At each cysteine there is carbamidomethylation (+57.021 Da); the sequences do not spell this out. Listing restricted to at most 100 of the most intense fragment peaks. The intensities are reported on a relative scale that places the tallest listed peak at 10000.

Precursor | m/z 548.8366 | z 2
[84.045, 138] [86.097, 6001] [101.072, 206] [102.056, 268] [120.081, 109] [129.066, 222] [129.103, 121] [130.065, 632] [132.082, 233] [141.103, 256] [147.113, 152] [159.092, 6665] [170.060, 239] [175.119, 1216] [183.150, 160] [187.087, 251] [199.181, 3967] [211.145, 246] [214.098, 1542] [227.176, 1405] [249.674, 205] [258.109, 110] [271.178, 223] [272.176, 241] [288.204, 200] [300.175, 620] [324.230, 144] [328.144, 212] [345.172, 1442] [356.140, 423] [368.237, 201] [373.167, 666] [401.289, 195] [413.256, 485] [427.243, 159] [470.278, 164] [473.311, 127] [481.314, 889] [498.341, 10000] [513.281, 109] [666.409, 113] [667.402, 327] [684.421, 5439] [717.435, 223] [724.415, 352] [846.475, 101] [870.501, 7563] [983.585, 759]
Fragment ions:
  175.119 y1+
  288.204 y2+
  401.289 y3+
  498.341 y4+
  249.674 y4++
  684.421 y5+
  870.501 y6+
  983.585 y7+
  227.176 b2+
  413.256 b3+
  271.178 y2-NH3+
  481.314 y4-NH3+
  427.243 y6-NH3++
  199.181 a2+
  183.150 internal PL-CO
  211.145 internal PL
  324.230 internal PLL
  345.172 internal WW-CO
  373.167 internal WW
  86.097 Imm-L/I
  159.092 Imm-W
Suggested sequence: LLWWPLLR, confident
Molecular formula: C57H85N13O9
Monoisotopic mass: 1095.6593 Da
Mass error: -0.6 ppm
Explained intensity: 86%
Bond coverage: 7 of 7

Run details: The material is from Enterobacter cloacae. Conditions of this sample: strain: ATCC 23355; material: cell lysate; extract: streptavidin enrichment of click-labelled proteins. Cleavage enzyme: trypsin. Instrument used: Q Exactive Plus. Note that fragments of known charge are reported as if singly charged.